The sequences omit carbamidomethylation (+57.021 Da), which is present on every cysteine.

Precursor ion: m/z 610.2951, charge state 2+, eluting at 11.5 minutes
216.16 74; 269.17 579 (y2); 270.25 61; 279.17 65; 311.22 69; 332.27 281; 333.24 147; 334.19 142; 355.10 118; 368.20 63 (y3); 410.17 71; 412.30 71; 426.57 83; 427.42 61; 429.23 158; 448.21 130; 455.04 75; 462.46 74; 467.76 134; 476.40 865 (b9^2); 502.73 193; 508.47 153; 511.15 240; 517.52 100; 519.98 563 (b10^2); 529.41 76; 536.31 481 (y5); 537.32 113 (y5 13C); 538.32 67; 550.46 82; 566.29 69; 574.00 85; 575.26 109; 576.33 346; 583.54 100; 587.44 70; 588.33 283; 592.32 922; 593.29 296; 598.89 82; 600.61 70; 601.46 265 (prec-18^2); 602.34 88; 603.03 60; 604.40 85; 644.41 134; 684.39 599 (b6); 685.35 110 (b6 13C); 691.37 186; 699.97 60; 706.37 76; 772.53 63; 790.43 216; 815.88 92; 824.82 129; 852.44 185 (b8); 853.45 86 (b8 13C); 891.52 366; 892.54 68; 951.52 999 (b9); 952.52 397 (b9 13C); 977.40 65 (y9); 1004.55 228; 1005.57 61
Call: NQNRGNPAVSY (0.99)
Modified residues: none
Explained intensity: 43%
Bonds covered: 5 of 10
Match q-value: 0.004
From protein: IgGFc-binding protein (FCGBP, Q9Y6R7)
Taxon: Homo sapiens
Precursor neutral mass: 1218.576 Da
Order taken from the database: N1-Q2, N3-N6, P7-A8

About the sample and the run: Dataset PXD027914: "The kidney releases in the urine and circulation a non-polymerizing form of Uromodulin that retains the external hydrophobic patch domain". This sample is of Homo sapiens origin. Proteins were cut into peptides with chymotrypsin. Fragmented using CID. Fragment m/z values are accurate only to about 0.5.